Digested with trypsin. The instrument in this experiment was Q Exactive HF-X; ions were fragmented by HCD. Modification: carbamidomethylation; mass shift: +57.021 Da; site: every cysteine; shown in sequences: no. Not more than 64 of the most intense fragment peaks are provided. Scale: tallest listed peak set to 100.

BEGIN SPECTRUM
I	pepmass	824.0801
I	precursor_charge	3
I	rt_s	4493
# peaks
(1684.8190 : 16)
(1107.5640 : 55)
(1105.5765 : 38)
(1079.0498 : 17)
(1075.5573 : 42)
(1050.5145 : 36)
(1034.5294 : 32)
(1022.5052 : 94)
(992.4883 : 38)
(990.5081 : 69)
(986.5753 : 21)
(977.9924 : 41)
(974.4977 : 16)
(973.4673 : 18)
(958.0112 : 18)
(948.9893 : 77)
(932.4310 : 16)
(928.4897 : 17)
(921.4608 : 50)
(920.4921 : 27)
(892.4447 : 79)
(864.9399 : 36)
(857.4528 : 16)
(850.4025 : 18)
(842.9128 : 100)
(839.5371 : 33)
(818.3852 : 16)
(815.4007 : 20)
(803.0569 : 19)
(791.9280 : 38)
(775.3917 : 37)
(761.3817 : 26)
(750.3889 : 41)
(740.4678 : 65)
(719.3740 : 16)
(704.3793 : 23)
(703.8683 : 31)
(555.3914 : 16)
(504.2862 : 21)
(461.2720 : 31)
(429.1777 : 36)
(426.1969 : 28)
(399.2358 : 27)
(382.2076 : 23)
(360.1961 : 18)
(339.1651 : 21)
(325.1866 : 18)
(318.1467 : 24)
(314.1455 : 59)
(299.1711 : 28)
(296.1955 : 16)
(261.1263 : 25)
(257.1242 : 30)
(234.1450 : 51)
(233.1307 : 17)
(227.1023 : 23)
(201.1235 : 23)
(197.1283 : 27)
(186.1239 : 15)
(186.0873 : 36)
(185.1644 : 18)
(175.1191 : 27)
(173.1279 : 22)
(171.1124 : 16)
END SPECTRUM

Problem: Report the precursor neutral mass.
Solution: A neutral mass of 2469.218 Da follows from (m/z − 1.00728) × 3.

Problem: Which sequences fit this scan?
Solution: GAQGIM[+15.9949]LVYDVTRPETFDNLSK, almost certain, 99%

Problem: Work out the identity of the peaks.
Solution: 842.9128: y14++; 1022.5052: y17++; 892.4447: y15++; 948.9893: y16++; 990.5081: y17-CH4SO++; 314.1455: b4; 1107.5640: y19++; 234.1450: y2; 1075.5573: y19-CH4SO++; 750.3889: b14-H2O++; 1050.5145: y9; 703.8683: y12++; 461.2720: y4; 257.1242: b3; 299.1711: int. QGI; 761.3817: y13++; 318.1467: int. GIM[+15.9949]; 815.4007: b15-NH3++; 360.1961: int. M[+15.9949]LV; 1079.0498: y18++; 1684.8190: y14
Likely also present: TVDAGVLAAMTNPM[+15.9949]LK (2+), giving 201.1235: b2; 504.2862: y4; 719.3740: y6; 992.4883: y9; 1105.5765: y10